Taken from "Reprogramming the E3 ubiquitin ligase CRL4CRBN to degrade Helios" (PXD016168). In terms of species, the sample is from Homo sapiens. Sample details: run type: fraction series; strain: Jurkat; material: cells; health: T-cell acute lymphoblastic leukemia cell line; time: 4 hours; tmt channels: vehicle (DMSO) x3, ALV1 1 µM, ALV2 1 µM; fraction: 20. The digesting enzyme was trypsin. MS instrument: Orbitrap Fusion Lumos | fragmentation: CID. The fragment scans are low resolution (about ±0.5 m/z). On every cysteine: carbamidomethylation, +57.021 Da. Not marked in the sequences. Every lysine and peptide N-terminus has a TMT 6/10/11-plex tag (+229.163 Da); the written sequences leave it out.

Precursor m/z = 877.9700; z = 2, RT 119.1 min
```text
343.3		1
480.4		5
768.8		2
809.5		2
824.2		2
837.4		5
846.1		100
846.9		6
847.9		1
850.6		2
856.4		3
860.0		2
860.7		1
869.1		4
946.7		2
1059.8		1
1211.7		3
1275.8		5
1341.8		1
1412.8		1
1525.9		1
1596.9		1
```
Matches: {"LATNM[Oxidation]AVITDFSAR": "90%"}
PTMs: oxidation on M5
Mass error: +1.1 ppm
Explained intensity: 14%
Cleavages seen: 5 of 13
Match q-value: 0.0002
Taxon: Homo sapiens
Precursor neutral mass: 1753.925 Da
Order not shown by the fragments: T3-V7, T9-D10, F11-R14
Assigned peaks:
343.3: b1
480.4: y4
869.1: precursor-H2O^2
946.7: b7
1059.8: b8
1275.8: b10
1341.8: y12
1412.8: y13